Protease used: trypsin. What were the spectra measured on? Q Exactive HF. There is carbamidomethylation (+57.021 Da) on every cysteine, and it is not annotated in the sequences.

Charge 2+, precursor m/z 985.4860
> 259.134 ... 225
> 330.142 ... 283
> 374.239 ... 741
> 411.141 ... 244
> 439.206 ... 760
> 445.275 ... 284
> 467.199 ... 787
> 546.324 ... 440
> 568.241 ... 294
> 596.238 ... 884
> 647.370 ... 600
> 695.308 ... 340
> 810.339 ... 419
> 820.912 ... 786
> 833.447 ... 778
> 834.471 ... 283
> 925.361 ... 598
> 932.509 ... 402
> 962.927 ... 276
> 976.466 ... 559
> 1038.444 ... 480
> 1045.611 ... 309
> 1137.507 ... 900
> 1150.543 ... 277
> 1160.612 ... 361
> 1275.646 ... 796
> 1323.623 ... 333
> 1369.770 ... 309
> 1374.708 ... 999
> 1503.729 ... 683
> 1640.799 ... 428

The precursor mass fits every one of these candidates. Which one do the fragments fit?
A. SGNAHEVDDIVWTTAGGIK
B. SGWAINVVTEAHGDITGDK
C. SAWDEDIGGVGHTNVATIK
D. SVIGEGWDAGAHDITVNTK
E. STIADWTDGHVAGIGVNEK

Answer: A, SGNAHEVDDIVWTTAGGIK.

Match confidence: confident
Interpreted peaks: b4+ = 330.142, y4+ = 374.239, a5+ = 439.206, y5+ = 445.275, b5+ = 467.199, y6+ = 546.324, b6+ = 596.238, y7+ = 647.370, b7+ = 695.308, b8+ = 810.339, y15++ = 820.912, y8+ = 833.447, b9+ = 925.361, y9+ = 932.509, precursor-H2O++ = 976.466, b10+ = 1038.444, y10+ = 1045.611, b11+ = 1137.507, y11+ = 1160.612, y12+ = 1275.646, y13+ = 1374.708, y15+ = 1640.799